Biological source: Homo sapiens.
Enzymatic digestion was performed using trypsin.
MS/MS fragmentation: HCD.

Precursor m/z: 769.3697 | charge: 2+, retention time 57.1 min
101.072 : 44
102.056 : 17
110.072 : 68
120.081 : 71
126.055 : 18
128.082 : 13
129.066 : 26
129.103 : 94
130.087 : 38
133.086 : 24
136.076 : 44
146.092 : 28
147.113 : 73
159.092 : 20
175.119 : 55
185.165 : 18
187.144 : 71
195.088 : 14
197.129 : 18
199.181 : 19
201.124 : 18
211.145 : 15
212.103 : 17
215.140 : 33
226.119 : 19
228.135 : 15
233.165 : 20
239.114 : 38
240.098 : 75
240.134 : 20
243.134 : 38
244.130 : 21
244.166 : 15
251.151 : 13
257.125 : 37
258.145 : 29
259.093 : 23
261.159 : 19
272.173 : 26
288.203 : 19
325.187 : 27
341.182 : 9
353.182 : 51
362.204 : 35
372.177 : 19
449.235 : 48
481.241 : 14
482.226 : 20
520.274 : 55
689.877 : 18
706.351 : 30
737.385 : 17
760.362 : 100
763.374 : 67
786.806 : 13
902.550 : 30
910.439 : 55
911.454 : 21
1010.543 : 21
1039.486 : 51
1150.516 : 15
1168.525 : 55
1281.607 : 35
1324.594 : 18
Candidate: QQLEEFGWASSQK
Estimated confidence: 0.99
Chemical formula: C68H100N18O23
Monoisotopic mass: 1536.7209 Da
Explained intensity: 61%
Backbone bonds with an ion: 10 of 12
Residues the ladder does not order: S11-Q12
Assigned peaks: 101.072 [a1+], 102.056 [imm. E], 120.081 [imm. F], 129.103 [y1-H2O+], 130.087 [y1-NH3+], 147.113 [y1+], 159.092 [imm. W], 215.140 [internal LE-CO], 239.114 [b2-H2O+], 240.098 [b2-NH3+], 243.134 [internal LE], 257.125 [b2+], 258.145 [y2-NH3+], 259.093 [internal EE], 353.182 [b3-NH3+], 362.204 [y3+], 372.177 [internal LEE], 449.235 [y4+], 481.241 [b4-H2O+], 482.226 [b4-NH3+], 520.274 [y5+], 706.351 [y6+], 760.362 [prec-H2O++], 763.374 [y7+], 910.439 [y8+], 1039.486 [y9+], 1150.516 [y10-H2O+], 1168.525 [y10+], 1281.607 [y11+]